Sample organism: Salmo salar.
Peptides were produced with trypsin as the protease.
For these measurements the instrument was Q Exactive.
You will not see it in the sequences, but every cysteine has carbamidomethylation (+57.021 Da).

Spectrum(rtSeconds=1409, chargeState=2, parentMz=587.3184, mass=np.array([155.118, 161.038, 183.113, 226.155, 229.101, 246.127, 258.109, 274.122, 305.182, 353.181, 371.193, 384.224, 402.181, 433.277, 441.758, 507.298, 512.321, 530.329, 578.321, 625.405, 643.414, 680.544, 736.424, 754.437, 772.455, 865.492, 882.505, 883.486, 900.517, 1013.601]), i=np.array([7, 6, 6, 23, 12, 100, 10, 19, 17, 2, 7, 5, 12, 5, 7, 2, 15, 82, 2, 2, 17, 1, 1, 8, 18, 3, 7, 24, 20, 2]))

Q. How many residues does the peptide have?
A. A total of 10 residues.

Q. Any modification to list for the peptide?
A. No modifications to list.

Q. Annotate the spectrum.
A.
226.155,int PK
246.127,a2
258.109,int QE
274.122,b2
305.182,y3
353.181,int LQE-H2O
371.193,int LQE
384.224,int PKGT
402.181,b3
433.277,y4
441.758,y8-H2O²⁺
507.298,y9²⁺
512.321,y5-H2O
530.329,y5
625.405,y6-H2O
643.414,y6
772.455,y7
882.505,y8-H2O
883.486,y8-NH3
900.517,y8
1013.601,y9

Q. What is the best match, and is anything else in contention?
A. CLQEIPKGTK (99%)

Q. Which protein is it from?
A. Serotransferrin-1 (tf1, P80426), residues 642 to 651 (shared; other genes: 4).

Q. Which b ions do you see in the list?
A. b2 and b3.

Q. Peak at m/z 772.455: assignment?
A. It is y7 at m/z 772.455: the last 7 residues (EIPKGTK), charge 1+.

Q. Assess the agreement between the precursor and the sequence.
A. Calculation gives m/z 587.3184, hence an error of -0.1 ppm.